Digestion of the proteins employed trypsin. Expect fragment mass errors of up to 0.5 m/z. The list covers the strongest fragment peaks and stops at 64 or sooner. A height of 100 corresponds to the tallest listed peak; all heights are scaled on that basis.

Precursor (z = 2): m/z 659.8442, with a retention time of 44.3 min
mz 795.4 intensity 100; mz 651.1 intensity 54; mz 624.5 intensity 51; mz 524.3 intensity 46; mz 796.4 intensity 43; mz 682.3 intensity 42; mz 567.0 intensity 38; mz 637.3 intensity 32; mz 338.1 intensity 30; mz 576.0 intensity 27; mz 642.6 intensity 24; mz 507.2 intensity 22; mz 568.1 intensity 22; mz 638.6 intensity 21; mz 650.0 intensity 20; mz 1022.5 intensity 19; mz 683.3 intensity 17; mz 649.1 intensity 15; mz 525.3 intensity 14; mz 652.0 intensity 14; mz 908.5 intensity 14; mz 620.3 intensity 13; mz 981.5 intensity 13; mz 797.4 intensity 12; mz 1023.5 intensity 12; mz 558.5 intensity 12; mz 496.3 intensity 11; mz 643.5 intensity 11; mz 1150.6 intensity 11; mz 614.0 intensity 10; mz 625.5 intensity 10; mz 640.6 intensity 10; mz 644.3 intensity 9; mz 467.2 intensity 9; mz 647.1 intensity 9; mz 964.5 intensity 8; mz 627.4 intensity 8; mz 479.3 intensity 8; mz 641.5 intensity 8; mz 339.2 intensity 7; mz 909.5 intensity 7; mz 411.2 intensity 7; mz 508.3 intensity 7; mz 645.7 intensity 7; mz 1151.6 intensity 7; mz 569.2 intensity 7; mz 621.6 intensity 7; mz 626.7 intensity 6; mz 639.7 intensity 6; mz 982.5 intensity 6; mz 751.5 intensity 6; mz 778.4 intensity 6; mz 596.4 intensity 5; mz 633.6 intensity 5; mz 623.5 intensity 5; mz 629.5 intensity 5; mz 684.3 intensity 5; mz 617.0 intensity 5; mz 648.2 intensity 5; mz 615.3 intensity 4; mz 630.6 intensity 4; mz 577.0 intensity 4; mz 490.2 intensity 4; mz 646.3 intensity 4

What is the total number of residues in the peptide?
11 amino acid residues.

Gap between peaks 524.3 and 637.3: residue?
The gap is 113.0, which matches leucine or isoleucine (L/I), residue mass 113.1.

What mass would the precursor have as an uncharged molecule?
The value is 1317.674 Da, the product of (m/z − 1.00728) and 2.

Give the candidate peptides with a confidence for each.
APQNIINTEYR
ID confidence: near certain, 99%
Alternative assignments: none

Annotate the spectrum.
y2+ = 338.1, b4+ = 411.2, y3+ = 467.2, a5+ = 496.3, b5-NH3+ = 507.2, b5-NH3+ iso1 = 508.3, b5+ = 524.3, b5+ iso1 = 525.3, y9++ = 576.0, b6-NH3+ = 620.3, y10++ = 624.5, b6+ = 637.3, p-H2O++ = 651.1, y5+ = 682.3, y5+ iso1 = 683.3, b7+ = 751.5, y6-NH3+ = 778.4, y6+ = 795.4, y6+ iso1 = 796.4, y7+ = 908.5, y7+ iso1 = 909.5, b9-NH3+ = 964.5, b9+ = 981.5, b9+ iso1 = 982.5, y8+ = 1022.5, y8+ iso1 = 1023.5, y9+ = 1150.6, y9+ iso1 = 1151.6

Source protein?
2',3'-cyclic-nucleotide 2'-phosphodiesterase (yfkN_2, A0A7Z7P3E2, Streptococcus agalactiae), residues 553 to 563 (other genes whose proteins hold it: 3).

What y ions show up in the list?
y2, y3, y5, y6, y7, y8, y9 and y10.